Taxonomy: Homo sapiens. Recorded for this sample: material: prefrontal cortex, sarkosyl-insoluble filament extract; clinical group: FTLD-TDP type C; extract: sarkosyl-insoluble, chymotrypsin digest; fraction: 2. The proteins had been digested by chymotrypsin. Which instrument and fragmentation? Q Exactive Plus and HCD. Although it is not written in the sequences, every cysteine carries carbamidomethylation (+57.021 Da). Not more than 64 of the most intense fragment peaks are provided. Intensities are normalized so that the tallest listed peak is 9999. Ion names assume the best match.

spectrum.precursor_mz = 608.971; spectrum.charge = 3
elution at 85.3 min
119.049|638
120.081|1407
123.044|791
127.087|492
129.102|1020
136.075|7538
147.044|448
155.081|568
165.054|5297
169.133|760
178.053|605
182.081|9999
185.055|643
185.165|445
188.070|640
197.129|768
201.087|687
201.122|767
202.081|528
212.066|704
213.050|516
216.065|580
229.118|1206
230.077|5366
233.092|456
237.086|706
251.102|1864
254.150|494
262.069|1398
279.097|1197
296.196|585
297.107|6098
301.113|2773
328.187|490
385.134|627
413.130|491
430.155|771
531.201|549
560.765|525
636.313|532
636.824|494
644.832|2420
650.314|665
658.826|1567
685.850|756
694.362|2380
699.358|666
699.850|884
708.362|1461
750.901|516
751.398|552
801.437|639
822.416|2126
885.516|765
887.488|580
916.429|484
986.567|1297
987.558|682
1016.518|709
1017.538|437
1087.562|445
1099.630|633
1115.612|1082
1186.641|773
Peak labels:
182.08  y1
297.11  y2
230.08  b2
301.11  b3
430.16  b4
531.20  b5
916.43  b8
560.77  b10^2+
658.83  b12^2+
708.36  b13^2+
822.42  b15^2+
279.10  y2-18
212.07  b2-18
213.05  b2-17
413.13  b4-17
650.31  b12-17^2+
699.36  b13-18^2+
699.85  b13-17^2+
202.08  a2
127.09  int. GP-28
155.08  int. GP
169.13  int. PV-28
197.13  int. PV
201.09  int. AE
201.12  int. ID-28
229.12  int. ID
254.15  int. GPV
296.20  int. PVV
328.19  int. VID
120.08  imm. F
136.08  imm. Y
Top hit: DNAETKKEFGPVVIDY [99%]
Modifications: none | Protein: Cytoplasmic dynein 1 heavy chain 1 (DYNC1H1, Q14204) | Location: 1094-1109 | Taxon: Homo sapiens | Order not fixed by the main ion series: D1-N2, K6-E8, F9-G10, P11-V12